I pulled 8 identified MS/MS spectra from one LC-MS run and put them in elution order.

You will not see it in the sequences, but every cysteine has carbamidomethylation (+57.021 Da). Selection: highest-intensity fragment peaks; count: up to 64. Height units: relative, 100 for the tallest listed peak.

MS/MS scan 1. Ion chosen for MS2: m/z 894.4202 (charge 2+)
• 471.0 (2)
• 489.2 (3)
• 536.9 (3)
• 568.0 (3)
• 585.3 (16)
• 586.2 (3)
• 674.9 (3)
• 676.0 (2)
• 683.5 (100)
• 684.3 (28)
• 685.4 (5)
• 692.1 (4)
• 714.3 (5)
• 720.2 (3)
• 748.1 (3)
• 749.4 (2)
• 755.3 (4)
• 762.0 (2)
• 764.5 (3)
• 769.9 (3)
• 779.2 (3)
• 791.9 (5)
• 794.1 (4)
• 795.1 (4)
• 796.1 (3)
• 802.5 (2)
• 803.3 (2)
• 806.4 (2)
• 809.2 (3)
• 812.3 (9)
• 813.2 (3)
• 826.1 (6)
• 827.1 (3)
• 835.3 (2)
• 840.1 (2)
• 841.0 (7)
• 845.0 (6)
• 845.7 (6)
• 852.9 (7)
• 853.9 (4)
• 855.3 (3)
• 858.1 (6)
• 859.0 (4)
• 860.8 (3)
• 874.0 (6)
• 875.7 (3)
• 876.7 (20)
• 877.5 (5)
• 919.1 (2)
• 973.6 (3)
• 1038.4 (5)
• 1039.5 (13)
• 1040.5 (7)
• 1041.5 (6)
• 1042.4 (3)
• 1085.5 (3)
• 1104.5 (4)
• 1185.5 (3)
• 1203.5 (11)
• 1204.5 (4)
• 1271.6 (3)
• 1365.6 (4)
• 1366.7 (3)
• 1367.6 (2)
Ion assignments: 585.3 -> y6; 755.3 -> y8; 1085.5 -> y12; 1271.6 -> y14; 1104.5 -> b13; 1203.5 -> b14; 1185.5 -> b14-H2O; 489.2 -> a6; 586.2 -> y6 13C; 1204.5 -> b14 13C
Putative IDs:
- VM(ox)GAAADASDGAAVPANAGR - 90%
Error: -0.5 ppm; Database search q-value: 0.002

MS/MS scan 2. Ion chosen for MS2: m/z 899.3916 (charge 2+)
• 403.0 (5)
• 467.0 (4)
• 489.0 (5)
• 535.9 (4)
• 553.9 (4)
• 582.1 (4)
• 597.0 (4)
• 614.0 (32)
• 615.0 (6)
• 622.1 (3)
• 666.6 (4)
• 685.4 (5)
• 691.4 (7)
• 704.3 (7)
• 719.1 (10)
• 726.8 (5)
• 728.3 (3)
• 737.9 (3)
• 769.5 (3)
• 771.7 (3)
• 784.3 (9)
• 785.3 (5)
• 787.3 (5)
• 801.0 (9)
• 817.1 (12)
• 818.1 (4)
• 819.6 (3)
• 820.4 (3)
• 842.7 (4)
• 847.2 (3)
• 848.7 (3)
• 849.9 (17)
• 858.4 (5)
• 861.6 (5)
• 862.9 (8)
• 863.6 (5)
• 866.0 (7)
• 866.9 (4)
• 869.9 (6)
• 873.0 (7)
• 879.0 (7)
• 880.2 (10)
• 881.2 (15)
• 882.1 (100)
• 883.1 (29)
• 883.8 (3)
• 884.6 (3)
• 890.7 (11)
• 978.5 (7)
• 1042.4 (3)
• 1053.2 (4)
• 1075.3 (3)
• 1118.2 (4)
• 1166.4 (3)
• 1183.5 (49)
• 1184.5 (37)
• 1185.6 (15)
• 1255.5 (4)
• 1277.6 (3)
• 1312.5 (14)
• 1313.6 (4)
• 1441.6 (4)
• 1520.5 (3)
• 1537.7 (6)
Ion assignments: 719.1 -> y6; 978.5 -> y9; 1255.5 -> y11; 1312.5 -> y12; 1441.6 -> y13; 1166.4 -> b11; 1277.6 -> b12-H2O; 1520.5 -> b14-NH3; 890.7 -> precursor-H2O(2+); 1313.6 -> y12 13C
Putative IDs:
- NELEGYNSGDSEEINK - 99%
Error: -0.8 ppm; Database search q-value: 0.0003

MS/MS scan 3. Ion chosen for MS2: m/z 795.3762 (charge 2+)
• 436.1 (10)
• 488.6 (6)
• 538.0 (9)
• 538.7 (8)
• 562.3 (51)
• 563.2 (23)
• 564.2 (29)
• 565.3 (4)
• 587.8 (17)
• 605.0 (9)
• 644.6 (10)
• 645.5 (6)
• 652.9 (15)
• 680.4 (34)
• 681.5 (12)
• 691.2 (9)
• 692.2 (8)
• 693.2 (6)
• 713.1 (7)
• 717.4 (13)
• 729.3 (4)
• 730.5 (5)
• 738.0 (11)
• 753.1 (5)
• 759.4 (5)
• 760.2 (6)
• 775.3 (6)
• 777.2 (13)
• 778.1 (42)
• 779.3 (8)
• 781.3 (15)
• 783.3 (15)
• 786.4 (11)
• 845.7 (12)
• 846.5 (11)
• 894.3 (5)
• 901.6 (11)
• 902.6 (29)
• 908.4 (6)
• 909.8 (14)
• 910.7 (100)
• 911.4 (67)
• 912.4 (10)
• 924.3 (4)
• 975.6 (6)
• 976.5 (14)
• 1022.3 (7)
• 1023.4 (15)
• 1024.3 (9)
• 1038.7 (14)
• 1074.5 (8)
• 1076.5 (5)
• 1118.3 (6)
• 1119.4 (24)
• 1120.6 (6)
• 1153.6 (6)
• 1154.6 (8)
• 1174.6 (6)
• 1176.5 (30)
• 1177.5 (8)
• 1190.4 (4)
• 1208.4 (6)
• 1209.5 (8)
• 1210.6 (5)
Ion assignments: 781.3 -> y6; 894.3 -> y7; 1119.4 -> y9; 1176.5 -> y10; 652.9 -> y11(2+); 717.4 -> y12(2+); 924.3 -> b9; 786.4 -> precursor-H2O(2+); 1120.6 -> y9 13C; 1177.5 -> y10 13C
Putative IDs:
- GVEQGPQIDDEQFK - 90%
Error: +0.6 ppm; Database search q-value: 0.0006

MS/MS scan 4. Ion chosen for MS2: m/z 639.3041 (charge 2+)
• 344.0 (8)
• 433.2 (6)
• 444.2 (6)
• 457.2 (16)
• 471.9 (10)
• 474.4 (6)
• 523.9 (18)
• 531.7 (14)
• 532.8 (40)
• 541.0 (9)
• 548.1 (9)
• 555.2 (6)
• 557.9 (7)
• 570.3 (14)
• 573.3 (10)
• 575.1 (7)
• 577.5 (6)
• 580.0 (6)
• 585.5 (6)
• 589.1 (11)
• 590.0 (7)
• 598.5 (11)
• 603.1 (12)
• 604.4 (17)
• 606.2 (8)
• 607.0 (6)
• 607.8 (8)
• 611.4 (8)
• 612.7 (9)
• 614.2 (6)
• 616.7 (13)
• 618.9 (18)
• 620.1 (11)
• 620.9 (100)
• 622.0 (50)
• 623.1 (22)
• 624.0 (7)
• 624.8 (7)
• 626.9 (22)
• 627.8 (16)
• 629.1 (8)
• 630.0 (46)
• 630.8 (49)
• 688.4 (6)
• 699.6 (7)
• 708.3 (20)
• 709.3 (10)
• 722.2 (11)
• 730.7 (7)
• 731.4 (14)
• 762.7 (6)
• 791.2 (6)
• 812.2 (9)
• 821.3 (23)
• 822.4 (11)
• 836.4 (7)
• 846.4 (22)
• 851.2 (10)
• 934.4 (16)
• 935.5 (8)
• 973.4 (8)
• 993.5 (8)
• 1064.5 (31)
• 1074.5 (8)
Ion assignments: 433.2 -> y5; 708.3 -> y7; 821.3 -> y8; 934.4 -> y9; 344.0 -> b3; 457.2 -> b4; 570.3 -> b5; 973.4 -> b9; 1074.5 -> b10; 575.1 -> y6-H2O; 630.0 -> precursor-H2O(2+); 709.3 -> y7 13C; 822.4 -> y8 13C; 935.5 -> y9 13C
Putative IDs:
- DDILLDCGATGK - 99%
Error: -2.6 ppm; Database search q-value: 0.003

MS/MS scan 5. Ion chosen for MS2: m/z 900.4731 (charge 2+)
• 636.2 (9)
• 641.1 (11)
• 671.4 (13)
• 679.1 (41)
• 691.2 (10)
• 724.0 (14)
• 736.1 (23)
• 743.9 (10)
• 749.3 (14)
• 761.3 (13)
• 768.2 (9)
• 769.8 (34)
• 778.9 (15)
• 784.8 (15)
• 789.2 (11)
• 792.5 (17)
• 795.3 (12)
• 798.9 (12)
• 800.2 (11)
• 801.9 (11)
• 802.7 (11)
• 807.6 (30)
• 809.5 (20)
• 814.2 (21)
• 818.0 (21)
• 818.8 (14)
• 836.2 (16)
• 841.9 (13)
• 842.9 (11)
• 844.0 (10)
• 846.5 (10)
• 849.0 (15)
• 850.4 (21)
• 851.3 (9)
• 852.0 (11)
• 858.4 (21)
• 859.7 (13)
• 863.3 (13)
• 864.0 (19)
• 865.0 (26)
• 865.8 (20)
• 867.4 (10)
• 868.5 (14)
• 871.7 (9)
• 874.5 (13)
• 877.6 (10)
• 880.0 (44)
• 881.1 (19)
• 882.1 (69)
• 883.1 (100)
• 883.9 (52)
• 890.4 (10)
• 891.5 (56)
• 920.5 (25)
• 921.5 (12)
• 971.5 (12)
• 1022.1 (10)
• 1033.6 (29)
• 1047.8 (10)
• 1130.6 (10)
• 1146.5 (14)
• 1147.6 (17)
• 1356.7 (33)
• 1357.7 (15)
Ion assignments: 807.6 -> y7; 920.5 -> y8; 1033.6 -> y9; 1146.5 -> y10; 1356.7 -> y12; 836.2 -> y15(2+); 636.2 -> b6-H2O; 749.3 -> b7-H2O; 679.1 -> y12(2+) or y6; 891.5 -> precursor-H2O(2+); 921.5 -> y8 13C; 1357.7 -> y12 13C
Putative IDs:
- EDQAPLILIQDSDSKK - 99%
Error: +0.2 ppm; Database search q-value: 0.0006

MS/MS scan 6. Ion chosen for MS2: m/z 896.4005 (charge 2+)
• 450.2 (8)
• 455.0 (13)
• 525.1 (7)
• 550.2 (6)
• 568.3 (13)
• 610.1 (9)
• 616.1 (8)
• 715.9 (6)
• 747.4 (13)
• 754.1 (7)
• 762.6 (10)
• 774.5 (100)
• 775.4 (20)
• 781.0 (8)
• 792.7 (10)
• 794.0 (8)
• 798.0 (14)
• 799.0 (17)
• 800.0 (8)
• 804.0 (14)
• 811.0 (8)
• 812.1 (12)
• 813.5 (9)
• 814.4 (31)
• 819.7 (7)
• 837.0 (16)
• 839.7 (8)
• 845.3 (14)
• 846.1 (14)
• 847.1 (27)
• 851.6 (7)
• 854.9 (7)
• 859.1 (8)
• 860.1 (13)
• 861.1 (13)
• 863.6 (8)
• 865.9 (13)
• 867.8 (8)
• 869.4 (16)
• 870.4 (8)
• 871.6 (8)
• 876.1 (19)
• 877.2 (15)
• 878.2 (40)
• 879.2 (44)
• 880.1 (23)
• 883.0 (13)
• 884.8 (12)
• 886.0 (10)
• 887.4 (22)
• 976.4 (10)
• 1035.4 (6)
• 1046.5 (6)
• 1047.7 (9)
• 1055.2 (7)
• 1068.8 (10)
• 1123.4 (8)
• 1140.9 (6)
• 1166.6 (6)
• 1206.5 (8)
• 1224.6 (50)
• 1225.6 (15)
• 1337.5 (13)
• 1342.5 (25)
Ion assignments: 747.4 -> y7; 976.4 -> y9; 1123.4 -> y10; 1224.6 -> y11; 1337.5 -> y12; 774.5 -> y14(2+); 568.3 -> b5; 1206.5 -> y11-H2O; 550.2 -> b5-H2O; 887.4 -> precursor-H2O(2+); 1225.6 -> y11 13C
Putative IDs:
- DEPLITM(ox)DNPEDTGTK - 90%
Error: -0.9 ppm; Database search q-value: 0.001

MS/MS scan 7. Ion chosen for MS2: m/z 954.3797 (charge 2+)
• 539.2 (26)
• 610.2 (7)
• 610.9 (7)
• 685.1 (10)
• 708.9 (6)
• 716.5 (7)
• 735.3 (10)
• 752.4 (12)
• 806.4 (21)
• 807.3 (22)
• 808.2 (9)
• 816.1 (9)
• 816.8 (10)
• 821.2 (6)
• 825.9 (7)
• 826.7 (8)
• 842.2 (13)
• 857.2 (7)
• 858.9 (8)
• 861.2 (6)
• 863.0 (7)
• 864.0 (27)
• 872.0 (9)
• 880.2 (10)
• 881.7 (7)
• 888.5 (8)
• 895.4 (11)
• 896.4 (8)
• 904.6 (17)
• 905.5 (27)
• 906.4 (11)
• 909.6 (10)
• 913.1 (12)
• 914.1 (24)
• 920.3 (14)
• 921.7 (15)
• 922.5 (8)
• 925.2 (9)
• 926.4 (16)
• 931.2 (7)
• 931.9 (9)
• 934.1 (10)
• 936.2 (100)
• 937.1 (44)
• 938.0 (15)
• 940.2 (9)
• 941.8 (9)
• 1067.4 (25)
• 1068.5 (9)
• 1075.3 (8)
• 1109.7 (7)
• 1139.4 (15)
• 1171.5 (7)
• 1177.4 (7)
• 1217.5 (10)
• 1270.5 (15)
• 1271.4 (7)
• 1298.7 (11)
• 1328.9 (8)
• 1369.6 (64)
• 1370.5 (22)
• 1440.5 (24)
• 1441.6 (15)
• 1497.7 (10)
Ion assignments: 539.2 -> y5; 1177.4 -> y11; 1270.5 -> b10; 1369.6 -> b11; 1440.5 -> b12; 1497.7 -> b13; 1171.5 -> a9; 864.0 -> b15(2+) or y15-H2O(2+); 1271.4 -> b10 13C; 1370.5 -> b11 13C; 1441.6 -> b12 13C
Putative IDs:
- YLYMCDDHTAVAGNDY - 99%
Error: -2.8 ppm; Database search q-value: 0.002

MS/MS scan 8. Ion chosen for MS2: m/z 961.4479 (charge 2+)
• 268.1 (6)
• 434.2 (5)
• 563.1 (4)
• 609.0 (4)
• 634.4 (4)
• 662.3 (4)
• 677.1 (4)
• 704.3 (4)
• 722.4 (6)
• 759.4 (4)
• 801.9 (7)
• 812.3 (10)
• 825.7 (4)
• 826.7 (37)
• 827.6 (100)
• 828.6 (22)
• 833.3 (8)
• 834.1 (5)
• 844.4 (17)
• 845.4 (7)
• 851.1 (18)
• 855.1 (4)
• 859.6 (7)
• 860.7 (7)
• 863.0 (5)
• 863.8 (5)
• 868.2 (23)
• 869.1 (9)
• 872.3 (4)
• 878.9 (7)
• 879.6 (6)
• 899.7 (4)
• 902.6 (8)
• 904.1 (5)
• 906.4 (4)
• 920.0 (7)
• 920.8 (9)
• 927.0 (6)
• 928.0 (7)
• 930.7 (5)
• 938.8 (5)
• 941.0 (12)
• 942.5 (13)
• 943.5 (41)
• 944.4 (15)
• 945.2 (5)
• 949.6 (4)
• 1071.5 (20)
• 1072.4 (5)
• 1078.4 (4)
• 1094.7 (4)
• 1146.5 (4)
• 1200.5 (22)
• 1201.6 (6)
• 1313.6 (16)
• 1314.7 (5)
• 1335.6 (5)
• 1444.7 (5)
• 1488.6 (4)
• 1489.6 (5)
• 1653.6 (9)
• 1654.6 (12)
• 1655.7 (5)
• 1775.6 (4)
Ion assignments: 434.2 -> y4; 563.1 -> y5; 844.4 -> y8; 1071.5 -> y10; 1200.5 -> y11; 1313.6 -> y12; 1444.7 -> y13; 609.0 -> b5; 722.4 -> b6; 851.1 -> b7; 1078.4 -> b9; 1488.6 -> b13; 1775.6 -> b16; 704.3 -> b6-H2O; 833.3 -> b7-H2O; 845.4 -> y8 13C; 1072.4 -> y10 13C; 1201.6 -> y11 13C; 1314.7 -> y12 13C
Putative IDs:
- TDCTMLEINPLAETADK - 99%
Error: +0.2 ppm; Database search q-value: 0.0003

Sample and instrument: Digest: trypsin. Ion dissociation was performed by CID. Fragments were measured at unit resolution, so match them within 0.5 m/z.